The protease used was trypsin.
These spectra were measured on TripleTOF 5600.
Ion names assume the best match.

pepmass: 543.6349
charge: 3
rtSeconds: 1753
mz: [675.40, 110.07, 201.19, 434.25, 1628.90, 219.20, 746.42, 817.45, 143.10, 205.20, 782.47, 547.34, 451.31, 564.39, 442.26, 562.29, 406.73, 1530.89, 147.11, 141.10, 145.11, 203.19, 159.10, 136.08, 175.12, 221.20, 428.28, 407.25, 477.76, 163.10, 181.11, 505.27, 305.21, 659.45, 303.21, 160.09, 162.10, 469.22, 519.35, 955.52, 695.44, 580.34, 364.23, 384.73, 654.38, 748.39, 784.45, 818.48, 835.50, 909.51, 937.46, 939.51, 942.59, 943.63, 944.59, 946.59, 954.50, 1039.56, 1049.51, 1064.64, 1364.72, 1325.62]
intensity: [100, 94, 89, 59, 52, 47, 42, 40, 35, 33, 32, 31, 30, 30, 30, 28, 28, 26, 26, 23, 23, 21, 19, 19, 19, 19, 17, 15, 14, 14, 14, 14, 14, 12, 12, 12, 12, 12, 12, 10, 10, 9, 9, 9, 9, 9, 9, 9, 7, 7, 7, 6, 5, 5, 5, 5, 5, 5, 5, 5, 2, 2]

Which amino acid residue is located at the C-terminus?
That is arginine (R).

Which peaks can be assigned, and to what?
| m/z | ion |
|---|---|
| 675.40 | b3 |
| 110.07 | H immonium |
| 434.25 | b1 |
| 1628.90 | prec |
| 746.42 | y8 |
| 817.45 | y9 |
| 547.34 | b2 |
| 562.29 | y6 |
| 406.73 | b4^2+ |
| 477.76 | y10^2+ |
| 505.27 | y5 |
| 305.21 | intact tag |
| 954.50 | y10 |

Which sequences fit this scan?
[+304.2054]-ELQHAALGGTATR 90%

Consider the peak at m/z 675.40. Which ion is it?
The ion observed at m/z 675.40 is b3. It represents the first 3 residues (ELQ), charge 1+.

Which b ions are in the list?
b1, b2, b3 and b4.

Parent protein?
Secretory carrier-associated membrane protein 3 (SCAMP3, O14828), residues 119 to 131.